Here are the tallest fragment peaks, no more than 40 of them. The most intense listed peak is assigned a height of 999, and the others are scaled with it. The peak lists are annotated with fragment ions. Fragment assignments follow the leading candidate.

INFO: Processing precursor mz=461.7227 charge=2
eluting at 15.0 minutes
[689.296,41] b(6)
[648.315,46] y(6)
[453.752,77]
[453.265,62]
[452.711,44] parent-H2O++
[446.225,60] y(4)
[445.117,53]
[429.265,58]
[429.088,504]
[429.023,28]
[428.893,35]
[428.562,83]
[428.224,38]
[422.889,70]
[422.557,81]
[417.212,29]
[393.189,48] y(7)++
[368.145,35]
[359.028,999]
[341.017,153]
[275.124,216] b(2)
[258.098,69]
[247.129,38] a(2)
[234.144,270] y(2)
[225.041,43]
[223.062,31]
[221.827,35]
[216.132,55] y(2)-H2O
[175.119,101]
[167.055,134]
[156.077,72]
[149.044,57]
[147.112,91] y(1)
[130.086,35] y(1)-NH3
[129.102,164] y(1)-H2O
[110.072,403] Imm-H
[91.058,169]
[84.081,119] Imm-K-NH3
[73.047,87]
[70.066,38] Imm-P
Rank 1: HHTTPDSK - 0.99
Precursor error: +0.4 ppm
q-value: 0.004
Cleavage: one end was not made by the enzyme
Residues the ladder does not order: P5-D6

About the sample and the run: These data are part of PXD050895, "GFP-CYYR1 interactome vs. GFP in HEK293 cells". The biological source of the sample is Homo sapiens. GFP-Trap pull-down from transfected HEK293 lysates, on-bead trypsin/LysC digestion, C18 StageTip desalting; nanoLC (50 cm C18, 91 min gradient) on Q Exactive HF-X, data-dependent top-20 HCD, label-free quantification. Sample details: strain: HEK293; material: cell lysate; extract: GFP-Trap affinity pull-down. Protein cleavage by trypsin. The peptide ions were fragmented by HCD; the mass spectrometer was Q Exactive HF-X.